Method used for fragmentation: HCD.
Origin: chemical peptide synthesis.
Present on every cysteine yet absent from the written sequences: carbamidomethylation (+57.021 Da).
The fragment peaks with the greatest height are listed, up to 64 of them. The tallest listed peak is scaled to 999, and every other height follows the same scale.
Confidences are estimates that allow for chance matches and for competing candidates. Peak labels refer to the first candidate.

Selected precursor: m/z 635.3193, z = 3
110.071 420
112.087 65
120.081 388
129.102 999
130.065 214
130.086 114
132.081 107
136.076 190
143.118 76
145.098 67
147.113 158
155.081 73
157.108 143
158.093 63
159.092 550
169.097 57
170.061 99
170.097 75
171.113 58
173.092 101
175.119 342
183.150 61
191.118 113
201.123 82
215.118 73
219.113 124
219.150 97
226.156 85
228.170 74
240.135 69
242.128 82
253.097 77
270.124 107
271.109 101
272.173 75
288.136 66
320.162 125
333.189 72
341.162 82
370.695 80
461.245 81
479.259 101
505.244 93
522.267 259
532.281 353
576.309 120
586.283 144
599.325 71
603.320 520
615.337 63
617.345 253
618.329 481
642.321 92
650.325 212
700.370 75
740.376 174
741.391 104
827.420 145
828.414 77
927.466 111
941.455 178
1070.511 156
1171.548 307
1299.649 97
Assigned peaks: 110.071 = immonium H; 112.087 = immonium R-NH3; 120.081 = immonium F; 145.098 = TA-CO internal; 155.081 = TA-H2O internal; 157.108 = y1-H2O; 158.093 = y1-NH3; 159.092 = immonium W; 173.092 = TA internal; 175.119 = y1; 191.118 = AF-CO internal; 219.113 = AF internal; 228.170 = VK internal; 270.124 = b2-H2O; 288.136 = b2; 320.162 = TAF internal; 333.189 = y3; 341.162 = b3-H2O; 370.695 = y7 2+; 461.245 = y4; 532.281 = y5; 586.283 = y11 2+; 603.320 = y6; 642.321 = b11-H2O 2+; 650.325 = y12 2+; 740.376 = y7; 827.420 = y8; 941.455 = y9; 1070.511 = y10; 1171.548 = y11; 1299.649 = y12
Interpretation: WTAFVKTENSHAAQSAR
Confidence in the match: 99%
PTMs: none | Precursor error: +1.3 ppm | Explained intensity: 54% | Bonds covered: 12 of 16 | Neutral mass: 1902.936 Da